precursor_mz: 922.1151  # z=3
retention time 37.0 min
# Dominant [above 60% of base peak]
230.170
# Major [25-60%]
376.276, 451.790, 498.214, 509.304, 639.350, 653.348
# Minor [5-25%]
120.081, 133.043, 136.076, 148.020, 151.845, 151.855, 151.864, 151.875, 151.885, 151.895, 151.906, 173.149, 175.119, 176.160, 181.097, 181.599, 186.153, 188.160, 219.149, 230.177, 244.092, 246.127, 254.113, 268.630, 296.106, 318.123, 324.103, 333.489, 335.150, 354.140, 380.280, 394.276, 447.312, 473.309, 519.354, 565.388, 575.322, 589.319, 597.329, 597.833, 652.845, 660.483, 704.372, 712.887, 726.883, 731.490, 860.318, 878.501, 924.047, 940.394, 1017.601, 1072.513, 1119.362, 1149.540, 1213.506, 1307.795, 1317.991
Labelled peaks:
y1 +R	175.119
y2 +C[Carbamidomethyl]	335.150
y3 +Y	498.214
y7	940.394
y9 +C[Carbamidomethyl]I	1213.506
b3++ +[TMT6plex]-TK[TMT6plex]V	394.276
b4++ +D	451.790
b5 +D	1017.601
b5++	509.304
b6++ +C[Carbamidomethyl]	589.319
b7++ +Q	653.348
b8++ +F	726.883
y2-NH3	318.123
a2	660.483
immonium F	120.081
immonium C(cam)	133.043
immonium Y	136.076
cleaved tag	230.170
Interpretation: [TMT6plex]-TK[TMT6plex]VDDC[Carbamidomethyl]QFVC[Carbamidomethyl]IAQQDYC[Carbamidomethyl]R
Conf.: secure
Elemental formula: C111[13C]8H188N30[15N]2O37S3
Calculated mass: 2763.3184 Da
Matched intensity: 48%
Bond coverage: 11 of 17
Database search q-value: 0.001
Source protein: Rap guanine nucleotide exchange factor 2 (Rapgef2, F1M386)
Protein positions: 216-233
Taxon: Rattus norvegicus
Precursor neutral mass: 2763.323 Da
Order not shown by the fragments: T1-V3, C10-I11, A12-D15

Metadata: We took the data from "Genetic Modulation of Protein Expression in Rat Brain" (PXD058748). This sample is of Rattus norvegicus origin. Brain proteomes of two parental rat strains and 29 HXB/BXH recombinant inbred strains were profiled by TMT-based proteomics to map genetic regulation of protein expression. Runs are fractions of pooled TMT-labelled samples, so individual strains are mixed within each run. Sample details: material: whole brain. Peptides were produced with trypsin as the protease. The peptide ions were fragmented by HCD; the mass spectrometer was Orbitrap Fusion.